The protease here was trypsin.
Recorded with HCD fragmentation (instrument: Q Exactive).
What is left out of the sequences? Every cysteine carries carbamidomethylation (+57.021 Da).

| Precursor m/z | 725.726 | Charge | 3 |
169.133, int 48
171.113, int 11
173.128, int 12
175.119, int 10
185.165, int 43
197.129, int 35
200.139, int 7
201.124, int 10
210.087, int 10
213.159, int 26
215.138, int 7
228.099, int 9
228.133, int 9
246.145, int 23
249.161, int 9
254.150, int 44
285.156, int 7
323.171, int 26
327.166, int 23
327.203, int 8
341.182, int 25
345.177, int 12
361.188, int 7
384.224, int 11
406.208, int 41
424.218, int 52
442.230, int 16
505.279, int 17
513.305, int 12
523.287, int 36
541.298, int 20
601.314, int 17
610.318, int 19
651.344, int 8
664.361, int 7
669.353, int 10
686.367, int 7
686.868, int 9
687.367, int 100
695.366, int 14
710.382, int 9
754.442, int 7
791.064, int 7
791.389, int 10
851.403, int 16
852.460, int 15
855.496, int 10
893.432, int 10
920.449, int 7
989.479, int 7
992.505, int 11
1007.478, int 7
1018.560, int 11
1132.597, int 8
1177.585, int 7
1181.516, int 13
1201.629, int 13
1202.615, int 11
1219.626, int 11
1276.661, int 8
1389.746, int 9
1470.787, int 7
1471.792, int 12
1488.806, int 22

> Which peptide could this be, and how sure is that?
{"VLNGLKETYNSLGVPVGSTVQ": "very strong, 99%"}

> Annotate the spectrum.
y2+ (246.145), y7+ (687.367), b2+ (213.159), b3+ (327.203), b4+ (384.224), b7+ (754.442), b8+ (855.496), b9+ (1018.560), b10+ (1132.597), b11+ (1219.626), b11++ (610.318), b13+ (1389.746), b13++ (695.366), b14+ (1488.806), y2-H2O+ (228.133), y7-H2O+ (669.353), b11-H2O+ (1201.629), b11-NH3+ (1202.615), b11-H2O++ (601.314), b13-H2O++ (686.367), b14-H2O+ (1470.787), b14-NH3+ (1471.792), a2+ (185.165), GVP internal (254.150), LNG internal (285.156), PVGS internal (341.182), VGST internal (345.177), PVGST internal (442.230), PVGSTV internal (541.298), b13-H2O++ isotope (686.868)